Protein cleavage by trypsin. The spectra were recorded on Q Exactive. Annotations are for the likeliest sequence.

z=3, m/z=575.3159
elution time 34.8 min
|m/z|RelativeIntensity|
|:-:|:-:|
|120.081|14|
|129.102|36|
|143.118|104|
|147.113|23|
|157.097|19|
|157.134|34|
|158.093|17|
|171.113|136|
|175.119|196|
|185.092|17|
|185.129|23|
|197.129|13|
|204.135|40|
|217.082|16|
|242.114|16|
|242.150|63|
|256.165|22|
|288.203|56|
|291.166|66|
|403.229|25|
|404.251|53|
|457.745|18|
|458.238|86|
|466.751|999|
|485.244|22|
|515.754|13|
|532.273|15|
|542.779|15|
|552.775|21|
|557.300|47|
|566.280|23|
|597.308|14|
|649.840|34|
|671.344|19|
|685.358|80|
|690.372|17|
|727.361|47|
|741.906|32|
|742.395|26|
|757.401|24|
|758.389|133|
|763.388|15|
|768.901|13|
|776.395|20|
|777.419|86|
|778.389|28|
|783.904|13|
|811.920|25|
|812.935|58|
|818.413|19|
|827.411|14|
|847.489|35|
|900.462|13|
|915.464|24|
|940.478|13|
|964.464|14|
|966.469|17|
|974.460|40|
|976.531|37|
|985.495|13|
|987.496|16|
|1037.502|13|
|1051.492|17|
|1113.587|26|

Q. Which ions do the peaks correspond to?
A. 147.113 y_1 +K, 204.135 y_2 +G, 291.166 y_3 +S, 404.251 y_4 +L, 847.489 y_9, 976.531 y_10 +E, 1113.587 y_11 +H, 557.300 y_11 2+, 649.840 y_13 2+ +GQ, 685.358 y_14 2+ +A, 741.906 y_15 2+ +L, 777.419 y_16 2+ +A, 812.935 y_17 2+ +A, 171.113 b_2 +VA, 242.150 b_3 +A, 129.102 y_1-H2O, 768.901 y_16-NH3 2+, 143.118 a_2, 256.165 internal AAL

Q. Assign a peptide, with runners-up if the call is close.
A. VAALAGQHETASAILSGK [0.99]

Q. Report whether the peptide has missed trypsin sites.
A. Missed cleavages: none.

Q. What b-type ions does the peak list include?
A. b2 and b3.

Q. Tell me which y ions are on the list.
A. y1, y2, y3, y4, y9, y10, y11, y13, y14, y15, y16 and y17.

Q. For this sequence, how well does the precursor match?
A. Expected m/z 575.3161; deviation -0.3 ppm.